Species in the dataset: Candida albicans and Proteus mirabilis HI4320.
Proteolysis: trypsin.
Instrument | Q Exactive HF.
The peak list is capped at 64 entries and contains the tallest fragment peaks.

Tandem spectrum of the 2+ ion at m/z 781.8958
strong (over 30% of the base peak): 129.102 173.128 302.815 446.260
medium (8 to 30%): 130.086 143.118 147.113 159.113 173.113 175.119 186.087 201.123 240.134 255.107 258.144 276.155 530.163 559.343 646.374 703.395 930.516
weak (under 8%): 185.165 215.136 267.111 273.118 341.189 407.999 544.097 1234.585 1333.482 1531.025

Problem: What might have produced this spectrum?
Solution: SIQGSC(cam)GGLGSIGIEK
Posterior probability: 0.99
Could also be: none

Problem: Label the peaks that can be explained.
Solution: 173.128 -> a2; 446.260 -> y4; 129.102 -> y1-H2O; 703.395 -> y7; 201.123 -> b2; 276.155 -> y2; 258.144 -> y2-H2O; 930.516 -> y10; 147.113 -> y1; 186.087 -> QG internal; 559.343 -> y5; 255.107 -> QGS-H2O internal; 646.374 -> y6; 130.086 -> y1-NH3; 273.118 -> QGS internal

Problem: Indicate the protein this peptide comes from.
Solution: Exported protein (PMI0359, B4EUU1, Proteus mirabilis), residues 29 to 44.

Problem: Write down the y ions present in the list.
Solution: y1, y2, y4, y5, y6, y7 and y10.